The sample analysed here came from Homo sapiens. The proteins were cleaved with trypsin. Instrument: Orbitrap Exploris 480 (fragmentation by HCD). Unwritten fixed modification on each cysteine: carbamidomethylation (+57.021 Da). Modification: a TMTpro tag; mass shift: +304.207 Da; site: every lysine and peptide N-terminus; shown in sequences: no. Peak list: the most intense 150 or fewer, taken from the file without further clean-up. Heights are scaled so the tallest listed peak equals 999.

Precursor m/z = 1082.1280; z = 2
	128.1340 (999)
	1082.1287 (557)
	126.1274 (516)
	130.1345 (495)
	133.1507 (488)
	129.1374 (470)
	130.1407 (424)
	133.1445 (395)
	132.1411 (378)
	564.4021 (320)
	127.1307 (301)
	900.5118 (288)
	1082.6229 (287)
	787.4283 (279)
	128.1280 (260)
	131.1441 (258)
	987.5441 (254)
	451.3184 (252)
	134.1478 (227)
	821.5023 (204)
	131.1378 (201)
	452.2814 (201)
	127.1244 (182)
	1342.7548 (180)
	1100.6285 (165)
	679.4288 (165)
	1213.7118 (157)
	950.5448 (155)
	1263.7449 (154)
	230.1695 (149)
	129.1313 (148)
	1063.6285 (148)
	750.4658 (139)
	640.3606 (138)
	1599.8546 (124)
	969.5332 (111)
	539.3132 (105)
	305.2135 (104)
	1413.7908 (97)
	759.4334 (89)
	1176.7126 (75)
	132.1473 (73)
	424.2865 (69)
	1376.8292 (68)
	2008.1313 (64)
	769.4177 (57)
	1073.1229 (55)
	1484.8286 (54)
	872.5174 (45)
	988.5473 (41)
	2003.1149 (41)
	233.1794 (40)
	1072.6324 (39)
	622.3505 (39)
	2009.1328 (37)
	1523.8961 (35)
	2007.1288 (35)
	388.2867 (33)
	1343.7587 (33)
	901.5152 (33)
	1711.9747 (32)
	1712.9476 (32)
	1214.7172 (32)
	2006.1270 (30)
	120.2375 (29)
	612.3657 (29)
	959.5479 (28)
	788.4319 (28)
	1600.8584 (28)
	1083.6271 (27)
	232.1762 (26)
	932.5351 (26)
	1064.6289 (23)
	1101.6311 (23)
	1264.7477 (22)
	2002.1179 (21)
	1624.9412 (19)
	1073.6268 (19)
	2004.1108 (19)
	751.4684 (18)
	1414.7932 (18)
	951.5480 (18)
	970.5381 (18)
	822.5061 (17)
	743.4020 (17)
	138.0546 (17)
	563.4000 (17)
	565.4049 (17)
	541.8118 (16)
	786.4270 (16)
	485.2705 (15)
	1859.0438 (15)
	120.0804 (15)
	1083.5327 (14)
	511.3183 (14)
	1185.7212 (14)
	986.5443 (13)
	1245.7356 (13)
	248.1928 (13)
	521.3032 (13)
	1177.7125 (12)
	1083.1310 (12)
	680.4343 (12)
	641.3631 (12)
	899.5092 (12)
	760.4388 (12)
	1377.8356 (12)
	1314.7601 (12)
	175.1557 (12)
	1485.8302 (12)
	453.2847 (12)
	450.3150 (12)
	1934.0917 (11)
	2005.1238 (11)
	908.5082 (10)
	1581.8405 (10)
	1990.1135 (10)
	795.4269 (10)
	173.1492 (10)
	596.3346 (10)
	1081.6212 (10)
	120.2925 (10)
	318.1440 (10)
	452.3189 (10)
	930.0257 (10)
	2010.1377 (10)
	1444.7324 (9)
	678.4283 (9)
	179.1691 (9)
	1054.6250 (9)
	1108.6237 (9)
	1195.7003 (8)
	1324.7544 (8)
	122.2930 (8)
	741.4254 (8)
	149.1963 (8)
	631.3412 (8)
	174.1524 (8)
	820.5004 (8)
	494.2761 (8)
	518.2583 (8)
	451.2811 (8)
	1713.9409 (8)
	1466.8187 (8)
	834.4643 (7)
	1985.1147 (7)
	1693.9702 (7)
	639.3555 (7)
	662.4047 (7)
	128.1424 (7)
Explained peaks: y1 at 451.3184; y2 at 564.4021; y3 at 679.4288; y4 at 750.4658; y5 at 821.5023; y6 at 950.5448; y7 at 1063.6285; y8 at 1176.7126; y9 at 1263.7449; y10 at 1376.8292; y11 at 1523.8961; y12 at 1624.9412; y13 at 1711.9747; b1 at 452.2814; b2 at 539.3132; b3 at 640.3606; b4 at 787.4283; b5 at 900.5118; b6 at 987.5441; b7 at 1100.6285; b8 at 1213.7118; b9 at 1342.7548; b10 at 1413.7908; b11 at 1484.8286; b12 at 1599.8546; b13 at 1712.9476; y3-NH3 at 662.4047; y6-H2O at 932.5351; y9-H2O at 1245.7356; y13-H2O at 1693.9702; b2-H2O at 521.3032; b3-H2O at 622.3505; b4-H2O at 769.4177; b6-H2O at 969.5332; b8-H2O at 1195.7003; b9-H2O at 1324.7544; b11-H2O at 1466.8187; b12-H2O at 1581.8405; a1 at 424.2865; a2 at 511.3183; a3 at 612.3657; a4 at 759.4334; a5 at 872.5174; a6 at 959.5479; a7 at 1072.6324; a8 at 1185.7212; a9 at 1314.7601; precursor++ at 1082.1287; imm(F) at 120.0804; intact tag at 305.2135; tag reporter at 126.1274; tag reporter at 127.1244; tag reporter at 127.1307; tag reporter at 128.1280; tag reporter at 128.1340; tag reporter at 128.1424; tag reporter at 129.1313; tag reporter at 129.1374; tag reporter at 130.1345; tag reporter at 130.1407; tag reporter at 131.1378; tag reporter at 131.1441; tag reporter at 132.1411; tag reporter at 132.1473; tag reporter at 133.1445; tag reporter at 133.1507; tag reporter at 134.1478; y1 M+1 at 452.3189; b1 M+1 at 453.2847; y2 M+1 at 565.4049; b3 M+1 at 641.3631; y3 M+1 at 680.4343; y4 M+1 at 751.4684; a4 M+1 at 760.4388; b4 M+1 at 788.4319; y5 M+1 at 822.5061; b5 M+1 at 901.5152; y6 M+1 at 951.5480; b6-H2O M+1 at 970.5381; b6 M+1 at 988.5473; y7 M+1 at 1064.6289; a7 M+1 at 1073.6268; precursor++ M+1 at 1082.6229; precursor++ M+2 at 1083.1310; precursor++ M+3 at 1083.6271; b7 M+1 at 1101.6311; y8 M+1 at 1177.7125; b8 M+1 at 1214.7172; y9 M+1 at 1264.7477; b9 M+1 at 1343.7587; y10 M+1 at 1377.8356; b10 M+1 at 1414.7932; b11 M+1 at 1485.8302; b12 M+1 at 1600.8584; b13 M+1 at 1713.9409
What it could be:
  FSTFLSLLEAADLK (secure)
Modified residues: only the fixed ones | Precursor mass error: -3.2 ppm | Matched intensity: 92% | Backbone bonds with an ion: 13 of 13 | Taxon: Homo sapiens | Measured neutral mass: 2162.241 Da